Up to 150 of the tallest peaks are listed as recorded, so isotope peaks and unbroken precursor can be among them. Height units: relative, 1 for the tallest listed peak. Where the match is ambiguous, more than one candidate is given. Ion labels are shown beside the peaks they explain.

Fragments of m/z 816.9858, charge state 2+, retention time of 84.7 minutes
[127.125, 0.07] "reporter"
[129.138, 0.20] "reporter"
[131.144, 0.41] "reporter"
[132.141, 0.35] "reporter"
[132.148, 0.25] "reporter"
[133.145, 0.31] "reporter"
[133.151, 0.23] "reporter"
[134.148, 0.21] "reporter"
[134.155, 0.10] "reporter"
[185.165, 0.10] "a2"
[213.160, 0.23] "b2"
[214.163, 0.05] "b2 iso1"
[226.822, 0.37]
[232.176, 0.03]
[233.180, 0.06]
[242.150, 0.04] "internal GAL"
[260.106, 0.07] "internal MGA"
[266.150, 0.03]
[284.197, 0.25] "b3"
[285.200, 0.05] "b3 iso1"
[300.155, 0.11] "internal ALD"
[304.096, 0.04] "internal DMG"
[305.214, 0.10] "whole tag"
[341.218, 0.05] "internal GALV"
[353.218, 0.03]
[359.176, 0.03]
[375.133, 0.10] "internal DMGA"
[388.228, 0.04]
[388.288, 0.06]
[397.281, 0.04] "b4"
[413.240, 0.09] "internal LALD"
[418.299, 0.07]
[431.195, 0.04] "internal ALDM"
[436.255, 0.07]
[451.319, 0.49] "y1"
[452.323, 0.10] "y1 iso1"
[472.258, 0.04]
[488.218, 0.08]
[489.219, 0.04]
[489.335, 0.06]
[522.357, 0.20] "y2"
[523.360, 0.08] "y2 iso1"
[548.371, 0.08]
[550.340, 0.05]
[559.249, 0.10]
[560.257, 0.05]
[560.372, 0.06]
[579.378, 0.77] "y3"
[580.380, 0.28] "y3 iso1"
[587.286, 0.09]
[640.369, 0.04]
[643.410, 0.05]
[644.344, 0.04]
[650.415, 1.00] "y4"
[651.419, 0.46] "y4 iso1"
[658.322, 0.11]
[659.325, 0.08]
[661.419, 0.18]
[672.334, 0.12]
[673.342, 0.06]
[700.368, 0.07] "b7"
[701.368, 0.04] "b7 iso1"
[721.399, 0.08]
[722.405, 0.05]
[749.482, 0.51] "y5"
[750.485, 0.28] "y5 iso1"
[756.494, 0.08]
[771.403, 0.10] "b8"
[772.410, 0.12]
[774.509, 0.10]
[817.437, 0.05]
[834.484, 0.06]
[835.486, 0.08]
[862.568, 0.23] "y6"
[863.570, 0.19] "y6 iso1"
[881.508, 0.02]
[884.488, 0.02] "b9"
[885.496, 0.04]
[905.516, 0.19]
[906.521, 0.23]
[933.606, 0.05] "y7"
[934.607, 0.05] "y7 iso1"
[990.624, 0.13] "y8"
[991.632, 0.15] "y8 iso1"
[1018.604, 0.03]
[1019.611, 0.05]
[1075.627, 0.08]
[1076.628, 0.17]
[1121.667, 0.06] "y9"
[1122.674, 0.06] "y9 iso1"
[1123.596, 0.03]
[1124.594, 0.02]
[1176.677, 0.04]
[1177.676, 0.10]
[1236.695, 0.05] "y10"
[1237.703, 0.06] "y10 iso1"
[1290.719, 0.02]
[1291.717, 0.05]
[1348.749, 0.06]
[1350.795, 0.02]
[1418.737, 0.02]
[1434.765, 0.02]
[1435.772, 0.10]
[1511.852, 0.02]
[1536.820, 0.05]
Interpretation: VLALDMGALVAGAK(tmtpro)
ID confidence: 99%
Mods: a TMTpro tag on K14 | Elemental formula: C67[13C]7H130N16[15N]2O20S | Monoisotopic mass: 1631.9605 Da | Intensity explained: 68% | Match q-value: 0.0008

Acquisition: Digestion was done with trypsin. Mass spectrometer used: Orbitrap Fusion Lumos.